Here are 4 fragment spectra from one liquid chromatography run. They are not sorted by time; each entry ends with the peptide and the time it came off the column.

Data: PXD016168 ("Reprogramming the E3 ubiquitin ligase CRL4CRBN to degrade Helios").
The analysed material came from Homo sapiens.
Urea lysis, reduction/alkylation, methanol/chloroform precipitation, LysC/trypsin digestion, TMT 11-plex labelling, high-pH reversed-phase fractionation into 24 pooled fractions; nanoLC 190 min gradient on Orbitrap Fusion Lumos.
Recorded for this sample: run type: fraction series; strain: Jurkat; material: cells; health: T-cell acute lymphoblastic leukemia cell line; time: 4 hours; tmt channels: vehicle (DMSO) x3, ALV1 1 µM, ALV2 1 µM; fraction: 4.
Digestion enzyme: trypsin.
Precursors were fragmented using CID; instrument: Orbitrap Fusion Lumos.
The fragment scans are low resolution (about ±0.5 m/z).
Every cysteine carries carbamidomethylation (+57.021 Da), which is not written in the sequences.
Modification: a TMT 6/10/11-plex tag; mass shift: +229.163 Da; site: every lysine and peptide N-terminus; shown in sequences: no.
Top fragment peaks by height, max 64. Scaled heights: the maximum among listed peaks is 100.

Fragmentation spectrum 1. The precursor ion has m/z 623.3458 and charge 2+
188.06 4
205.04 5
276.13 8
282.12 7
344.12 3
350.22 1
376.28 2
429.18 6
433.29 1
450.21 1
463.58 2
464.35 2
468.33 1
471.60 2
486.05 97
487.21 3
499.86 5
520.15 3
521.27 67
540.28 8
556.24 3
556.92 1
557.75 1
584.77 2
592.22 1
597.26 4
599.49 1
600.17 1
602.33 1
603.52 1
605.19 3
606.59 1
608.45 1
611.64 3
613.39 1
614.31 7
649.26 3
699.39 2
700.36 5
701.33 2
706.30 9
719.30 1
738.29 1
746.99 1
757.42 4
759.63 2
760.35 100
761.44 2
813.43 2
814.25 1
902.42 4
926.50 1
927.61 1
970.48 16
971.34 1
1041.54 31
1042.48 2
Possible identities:
* NPVGYPLAW | confident
Fragment assignments: 760.35 = b5, 486.05 = y4, 1041.54 = b8, 970.48 = b7, 706.30 = y6, 276.13 = y2, 540.28 = b3, 614.31 = precursor-18^2, 205.04 = y1, 902.42 = y8, 188.06 = y1-17, 597.26 = b4, 487.21 = y4 M+1, 344.12 = b1, 649.26 = y5, 761.44 = b5 M+1, 1042.48 = b8 M+1, 971.34 = b7 M+1
Elution time: 179.5 minutes

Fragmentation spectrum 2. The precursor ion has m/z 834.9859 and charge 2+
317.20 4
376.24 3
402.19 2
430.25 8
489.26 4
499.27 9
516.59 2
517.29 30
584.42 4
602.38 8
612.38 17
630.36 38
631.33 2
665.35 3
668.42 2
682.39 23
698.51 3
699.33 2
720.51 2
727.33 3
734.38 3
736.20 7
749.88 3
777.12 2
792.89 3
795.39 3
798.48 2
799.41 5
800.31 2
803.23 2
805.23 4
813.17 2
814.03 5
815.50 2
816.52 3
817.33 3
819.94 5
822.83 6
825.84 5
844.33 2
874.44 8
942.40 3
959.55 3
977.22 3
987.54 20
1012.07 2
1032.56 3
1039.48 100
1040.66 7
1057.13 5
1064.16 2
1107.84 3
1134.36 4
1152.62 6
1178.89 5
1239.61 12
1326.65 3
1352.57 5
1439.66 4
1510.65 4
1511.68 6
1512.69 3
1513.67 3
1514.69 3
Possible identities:
* SLSIPFIPQNPAR | confident
Fragment assignments: 1039.48 = y9, 630.36 = b4, 517.29 = b3, 682.39 = y6, 987.54 = b7, 612.38 = b4-18, 1239.61 = y11, 499.27 = b3-18, 874.44 = b6, 602.38 = a4, 430.25 = b2, 1040.66 = y9 M+1, 1152.62 = y10, 317.20 = b1, 489.26 = a3, 795.39 = y7, 942.40 = y8, 727.33 = b5, 665.35 = y6-17, 959.55 = a7, 1326.65 = b10, 402.19 = a2, 631.33 = b4 M+1
Elution time: 158.4 minutes

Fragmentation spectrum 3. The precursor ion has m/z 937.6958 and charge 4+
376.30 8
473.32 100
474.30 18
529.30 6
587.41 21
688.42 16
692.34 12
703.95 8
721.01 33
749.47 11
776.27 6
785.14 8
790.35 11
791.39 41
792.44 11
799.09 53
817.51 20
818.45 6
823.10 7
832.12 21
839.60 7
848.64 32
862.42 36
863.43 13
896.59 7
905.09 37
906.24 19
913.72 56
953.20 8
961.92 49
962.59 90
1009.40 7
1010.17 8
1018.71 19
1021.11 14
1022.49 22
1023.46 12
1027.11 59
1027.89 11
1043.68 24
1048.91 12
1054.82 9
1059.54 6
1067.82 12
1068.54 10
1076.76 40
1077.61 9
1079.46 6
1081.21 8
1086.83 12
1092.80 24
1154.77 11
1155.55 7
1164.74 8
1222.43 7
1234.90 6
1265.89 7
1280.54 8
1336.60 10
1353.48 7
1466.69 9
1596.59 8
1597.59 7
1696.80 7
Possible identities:
* NGQYVACGSNCGVVNIYNQDSCLQETNPK | confident
Fragment assignments: 473.32 = y2, 1027.11 = y15^2, 913.72 = y13^2, 799.09 = b13^2, 961.92 = b16^2, 791.39 = b5, 1076.76 = y16^2, 862.42 = b6, 721.01 = b11^2, 848.64 = b14^2, 1043.68 = b17^2, 1022.49 = b7, 587.41 = y3, 832.12 = y12^2, 817.51 = y5, 474.30 = y2 M+1, 688.42 = y4, 863.43 = b6 M+1, 692.34 = b4, 1023.46 = b7 M+1, 1154.77 = y18^2, 792.44 = b5 M+1, 749.47 = b12^2, 1336.60 = b22-18^2, 1164.74 = b19^2, 1596.59 = b13, 1280.54 = b10, 953.20 = b16-18^2, 376.30 = y1, 896.59 = b15-18^2, 1265.89 = b21^2, 1597.59 = b13 M+1, 839.60 = b14-18^2, 818.45 = y5 M+1, 1234.90 = y19^2, 529.30 = b3, 1079.46 = b8
Elution time: 104.4 minutes

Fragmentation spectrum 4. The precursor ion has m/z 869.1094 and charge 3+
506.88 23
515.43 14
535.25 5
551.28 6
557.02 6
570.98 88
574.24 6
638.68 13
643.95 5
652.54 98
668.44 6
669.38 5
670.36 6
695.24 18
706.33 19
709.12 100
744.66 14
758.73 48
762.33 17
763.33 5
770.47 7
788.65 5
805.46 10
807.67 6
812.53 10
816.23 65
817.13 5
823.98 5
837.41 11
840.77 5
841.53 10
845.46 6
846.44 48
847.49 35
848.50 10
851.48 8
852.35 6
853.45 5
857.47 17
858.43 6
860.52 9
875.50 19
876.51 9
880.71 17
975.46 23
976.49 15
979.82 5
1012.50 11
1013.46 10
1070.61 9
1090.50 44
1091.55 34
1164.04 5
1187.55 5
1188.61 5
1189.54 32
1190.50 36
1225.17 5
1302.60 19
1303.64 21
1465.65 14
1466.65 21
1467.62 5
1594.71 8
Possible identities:
* QSETSIHQYLVDEPTLSWSR | confident
Fragment assignments: 709.12 = b10^2, 652.54 = b9^2, 570.98 = b8^2, 816.23 = b12^2, 846.44 = y7, 758.73 = b11^2, 1090.50 = y9, 1091.55 = y9 M+1, 1189.54 = y10, 975.46 = y8, 506.88 = b7^2, 1303.64 = b9, 1302.60 = y11, 875.50 = b6, 857.47 = b6-18, 762.33 = b5, 880.71 = b13^2, 976.49 = y8 M+1, 1465.65 = y12, 1012.50 = b7, 1070.61 = b17-18^2, 876.51 = b6 M+1, 574.24 = b3, 763.33 = b5 M+1, 535.25 = y4
Elution time: 118.2 minutes